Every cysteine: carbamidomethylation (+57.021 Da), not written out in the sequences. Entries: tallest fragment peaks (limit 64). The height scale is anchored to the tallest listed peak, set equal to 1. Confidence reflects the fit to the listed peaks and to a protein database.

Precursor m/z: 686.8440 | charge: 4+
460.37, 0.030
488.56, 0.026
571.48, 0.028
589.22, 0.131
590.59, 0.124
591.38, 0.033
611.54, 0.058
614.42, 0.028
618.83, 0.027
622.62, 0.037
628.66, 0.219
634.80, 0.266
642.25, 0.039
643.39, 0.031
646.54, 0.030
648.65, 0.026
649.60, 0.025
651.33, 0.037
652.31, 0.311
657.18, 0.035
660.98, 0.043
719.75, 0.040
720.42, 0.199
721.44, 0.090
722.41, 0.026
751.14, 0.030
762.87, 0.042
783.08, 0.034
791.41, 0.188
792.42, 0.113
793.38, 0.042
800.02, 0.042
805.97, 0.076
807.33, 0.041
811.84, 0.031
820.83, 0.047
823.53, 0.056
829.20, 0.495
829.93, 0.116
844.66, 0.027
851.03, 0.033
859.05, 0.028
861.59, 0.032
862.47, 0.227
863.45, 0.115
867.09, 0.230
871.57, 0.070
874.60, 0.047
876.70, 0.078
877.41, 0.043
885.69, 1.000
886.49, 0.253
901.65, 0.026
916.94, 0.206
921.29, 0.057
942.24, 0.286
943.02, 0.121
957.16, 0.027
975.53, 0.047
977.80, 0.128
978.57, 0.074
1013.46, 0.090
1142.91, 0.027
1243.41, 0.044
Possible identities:
1. RPECFGPALRGEGGN[Deamidated]GLLAAMEEAIK (prob. 80%)
Neutral mass: 2743.347 Da
Peak assignments: 460.37 y4, 589.22 y5, 628.66 b18+++ or y19-H2O+++, 634.80 y19+++, 652.31 b19+++, 720.42 y6, 721.44 y6 iso1, 791.41 y7, 792.42 y7 iso1, 829.20 b16++ or b24+++, 859.05 y17++, 862.47 y8, 863.45 y8 iso1, 867.09 b25+++, 885.69 b17++, 942.24 b18++ or y19-H2O++, 975.53 y9, 977.80 b19++, 1013.46 b20++

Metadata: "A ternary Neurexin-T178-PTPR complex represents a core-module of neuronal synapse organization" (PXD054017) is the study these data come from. The study's record names Mus musculus and Rattus norvegicus. Peptides were produced with trypsin as the protease. Low-resolution MS/MS; allow 0.5 m/z on fragment masses.